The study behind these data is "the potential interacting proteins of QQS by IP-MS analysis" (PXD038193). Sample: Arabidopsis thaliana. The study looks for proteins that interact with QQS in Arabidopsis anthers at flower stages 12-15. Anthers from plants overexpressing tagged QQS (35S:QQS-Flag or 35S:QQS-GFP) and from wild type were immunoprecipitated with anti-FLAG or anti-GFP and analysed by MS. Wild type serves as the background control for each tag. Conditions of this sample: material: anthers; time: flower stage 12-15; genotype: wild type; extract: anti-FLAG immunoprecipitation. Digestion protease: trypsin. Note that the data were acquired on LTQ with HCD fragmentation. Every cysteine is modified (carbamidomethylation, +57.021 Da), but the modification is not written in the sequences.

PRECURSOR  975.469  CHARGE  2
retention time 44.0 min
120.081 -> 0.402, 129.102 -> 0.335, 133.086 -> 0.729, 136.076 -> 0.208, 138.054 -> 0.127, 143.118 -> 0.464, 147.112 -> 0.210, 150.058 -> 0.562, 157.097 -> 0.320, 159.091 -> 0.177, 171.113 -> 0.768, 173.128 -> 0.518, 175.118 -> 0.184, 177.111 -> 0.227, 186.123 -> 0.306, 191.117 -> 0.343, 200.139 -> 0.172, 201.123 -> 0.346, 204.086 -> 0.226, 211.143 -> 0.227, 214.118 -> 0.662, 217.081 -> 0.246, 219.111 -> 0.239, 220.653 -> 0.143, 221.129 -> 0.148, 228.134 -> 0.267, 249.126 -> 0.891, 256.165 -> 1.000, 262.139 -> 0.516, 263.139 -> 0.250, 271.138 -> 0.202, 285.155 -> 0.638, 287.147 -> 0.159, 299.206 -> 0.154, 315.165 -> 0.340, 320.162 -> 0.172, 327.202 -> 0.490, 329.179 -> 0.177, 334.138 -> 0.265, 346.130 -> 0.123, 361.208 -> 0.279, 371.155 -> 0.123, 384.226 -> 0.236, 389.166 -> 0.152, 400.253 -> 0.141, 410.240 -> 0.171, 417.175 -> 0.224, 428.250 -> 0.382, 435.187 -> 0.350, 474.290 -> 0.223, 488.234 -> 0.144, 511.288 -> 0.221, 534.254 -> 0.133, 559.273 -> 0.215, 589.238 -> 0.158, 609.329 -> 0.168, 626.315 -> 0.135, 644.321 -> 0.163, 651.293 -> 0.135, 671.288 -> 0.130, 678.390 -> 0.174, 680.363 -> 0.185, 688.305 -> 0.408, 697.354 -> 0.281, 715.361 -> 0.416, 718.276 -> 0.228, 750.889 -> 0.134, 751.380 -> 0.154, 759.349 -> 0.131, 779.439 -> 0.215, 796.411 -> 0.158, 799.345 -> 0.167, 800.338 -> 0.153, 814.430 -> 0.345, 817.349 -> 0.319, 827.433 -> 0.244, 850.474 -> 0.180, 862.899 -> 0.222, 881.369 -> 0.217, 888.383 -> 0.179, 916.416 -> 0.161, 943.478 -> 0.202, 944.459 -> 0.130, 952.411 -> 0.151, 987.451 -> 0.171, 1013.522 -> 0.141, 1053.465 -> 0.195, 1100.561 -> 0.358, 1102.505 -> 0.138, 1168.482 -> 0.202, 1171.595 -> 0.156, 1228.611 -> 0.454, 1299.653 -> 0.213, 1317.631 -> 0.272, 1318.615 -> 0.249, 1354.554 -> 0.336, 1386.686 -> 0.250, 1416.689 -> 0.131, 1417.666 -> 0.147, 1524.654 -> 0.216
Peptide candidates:
#1 AFDTESAGASYATGFIVDK: very likely, 90%
Chemical formula: C87H128N20O31; Residues whose order the peaks leave open: A1-F2, G14-F15
Explained peaks: [(262.139, "y2"), (1228.611, "y12"), (120.081, "F immonium"), (1100.561, "y10"), (435.187, "b4"), (191.117, "a2"), (129.102, "y1-H2O"), (361.208, "y3"), (334.138, "b3"), (1386.686, "y14"), (219.111, "b2"), (417.175, "b4-H2O"), (474.290, "y4"), (779.439, "y7"), (1299.653, "y13"), (147.112, "y1"), (136.076, "Y immonium"), (850.474, "y8"), (678.390, "y6"), (1171.595, "y11"), (389.166, "TESA internal"), (1013.522, "y9")]